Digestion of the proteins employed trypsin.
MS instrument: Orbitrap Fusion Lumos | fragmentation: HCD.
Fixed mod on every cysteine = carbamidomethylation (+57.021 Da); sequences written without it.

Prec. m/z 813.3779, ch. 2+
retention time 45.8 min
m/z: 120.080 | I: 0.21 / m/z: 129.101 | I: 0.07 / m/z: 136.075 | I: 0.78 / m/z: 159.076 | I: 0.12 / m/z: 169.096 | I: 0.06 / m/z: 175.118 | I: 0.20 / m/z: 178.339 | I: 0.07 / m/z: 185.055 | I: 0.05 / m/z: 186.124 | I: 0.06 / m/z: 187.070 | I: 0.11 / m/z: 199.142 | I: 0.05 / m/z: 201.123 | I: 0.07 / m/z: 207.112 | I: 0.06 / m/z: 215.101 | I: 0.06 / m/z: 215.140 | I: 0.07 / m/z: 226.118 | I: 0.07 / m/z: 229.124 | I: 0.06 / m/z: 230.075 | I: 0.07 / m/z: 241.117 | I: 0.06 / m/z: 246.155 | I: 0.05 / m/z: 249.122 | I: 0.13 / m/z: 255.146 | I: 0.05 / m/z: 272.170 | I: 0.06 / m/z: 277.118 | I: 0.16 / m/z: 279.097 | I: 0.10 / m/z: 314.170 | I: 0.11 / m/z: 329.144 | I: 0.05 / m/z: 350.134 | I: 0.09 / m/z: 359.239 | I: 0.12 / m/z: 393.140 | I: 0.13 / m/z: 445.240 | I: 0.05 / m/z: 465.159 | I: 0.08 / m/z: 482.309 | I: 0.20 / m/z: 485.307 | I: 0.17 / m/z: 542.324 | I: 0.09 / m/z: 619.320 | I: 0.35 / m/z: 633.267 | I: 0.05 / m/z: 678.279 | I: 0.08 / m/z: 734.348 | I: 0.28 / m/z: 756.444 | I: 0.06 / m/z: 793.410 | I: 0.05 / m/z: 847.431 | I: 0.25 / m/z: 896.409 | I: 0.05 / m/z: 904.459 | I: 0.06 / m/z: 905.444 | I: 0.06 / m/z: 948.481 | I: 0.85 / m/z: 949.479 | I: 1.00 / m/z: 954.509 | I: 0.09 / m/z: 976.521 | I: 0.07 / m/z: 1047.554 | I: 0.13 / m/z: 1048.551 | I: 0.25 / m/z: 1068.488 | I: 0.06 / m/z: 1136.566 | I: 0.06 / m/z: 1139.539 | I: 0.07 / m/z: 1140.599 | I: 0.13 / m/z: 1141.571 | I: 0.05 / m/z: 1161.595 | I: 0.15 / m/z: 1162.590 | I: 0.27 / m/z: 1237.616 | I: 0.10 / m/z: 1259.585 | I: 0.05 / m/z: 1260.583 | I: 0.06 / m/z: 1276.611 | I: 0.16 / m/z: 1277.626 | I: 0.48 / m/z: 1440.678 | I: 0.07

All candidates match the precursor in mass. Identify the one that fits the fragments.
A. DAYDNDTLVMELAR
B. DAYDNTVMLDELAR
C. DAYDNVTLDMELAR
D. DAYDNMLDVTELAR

Answer C: DAYDNVTLDMELAR.

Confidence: 0.99
Fragment ions: imm Y 136.075, a2 159.076, y1 175.118, b2 187.070, internal VT 201.123, internal TL 215.140, internal DN 230.075, y2 246.155, internal YD 279.097, internal ELA 314.170, internal DNV 329.144, b3 350.134, y3 359.239, internal YDN 393.140, b4 465.159, y5 619.320, b6 678.279, y6 734.348, y7 847.431, y8 948.481, y8 13C 949.479, y9 1047.554, y10 1161.595, y11-NH3 1259.585, y11-NH3 13C 1260.583, y11 1276.611